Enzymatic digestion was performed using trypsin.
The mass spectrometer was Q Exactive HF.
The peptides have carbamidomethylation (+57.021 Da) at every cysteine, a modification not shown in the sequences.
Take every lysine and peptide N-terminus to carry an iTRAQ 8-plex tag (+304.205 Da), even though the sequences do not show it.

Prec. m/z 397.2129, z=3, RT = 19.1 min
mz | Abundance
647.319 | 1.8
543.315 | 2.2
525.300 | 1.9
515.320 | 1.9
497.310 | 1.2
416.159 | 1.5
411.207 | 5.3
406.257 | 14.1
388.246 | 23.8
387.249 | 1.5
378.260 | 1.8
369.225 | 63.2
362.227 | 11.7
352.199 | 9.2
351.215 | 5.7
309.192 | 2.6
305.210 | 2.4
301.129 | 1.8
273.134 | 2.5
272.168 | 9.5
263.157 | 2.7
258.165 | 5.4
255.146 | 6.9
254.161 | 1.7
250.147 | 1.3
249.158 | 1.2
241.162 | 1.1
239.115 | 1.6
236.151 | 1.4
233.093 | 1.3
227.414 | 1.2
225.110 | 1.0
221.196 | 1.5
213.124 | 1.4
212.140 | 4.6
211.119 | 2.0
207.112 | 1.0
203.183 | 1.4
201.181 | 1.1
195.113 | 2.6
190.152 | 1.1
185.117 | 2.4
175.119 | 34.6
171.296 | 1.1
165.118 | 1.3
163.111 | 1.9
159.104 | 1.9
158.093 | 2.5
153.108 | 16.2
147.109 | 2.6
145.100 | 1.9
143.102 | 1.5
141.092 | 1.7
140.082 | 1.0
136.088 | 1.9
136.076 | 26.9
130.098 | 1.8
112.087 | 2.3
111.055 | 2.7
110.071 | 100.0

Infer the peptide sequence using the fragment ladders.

The 3+ precursor at m/z 397.2129 corresponds to a neutral mass of 1188.617 Da.

y series, reading in from the C-terminus, initial value water plus a proton (19.018):
y1 175.119: +156.101 = R
y2 272.168: +97.049 = P
y3 369.225: +97.057 = P
y5 647.319: +278.094 = possibly D + Y, or F + M, or M + M(+15.99)
Gap between the last y ion and the whole peptide (MH+): 542.31 = possibly H + T, after taking off the terminal +304.21

Series: b; read from: N-terminus; start: a proton (1.007):
b1 406.257: +405.250 = T with the terminal +304.21
b2 543.315: +137.058 = H

Partial sequence: TH<278.094>PPR.

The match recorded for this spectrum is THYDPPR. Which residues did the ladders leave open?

The gap of 278.094 is YD, calculated 278.090.
Total: 1188.619 Da calculated, 1188.617 Da from the precursor.

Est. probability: 98%
Assignments:
Imm-H: 110.071
Imm-R-NH3: 112.087
Imm-Y: 136.076
y1-NH3: 158.093
y1: 175.119
y3++: 185.117
int. PP: 195.113
y2-H2O: 254.161
y2-NH3: 255.146
b2-H2O++: 263.157
y2: 272.168
int. HY-CO: 273.134
int. HY: 301.129
whole tag: 305.210
y3-H2O: 351.215
y3-NH3: 352.199
y3: 369.225
a1: 378.260
b1: 406.257
b4++: 411.207
int. HYD: 416.159
a2: 515.320
b2-H2O: 525.300
b2: 543.315
y5: 647.319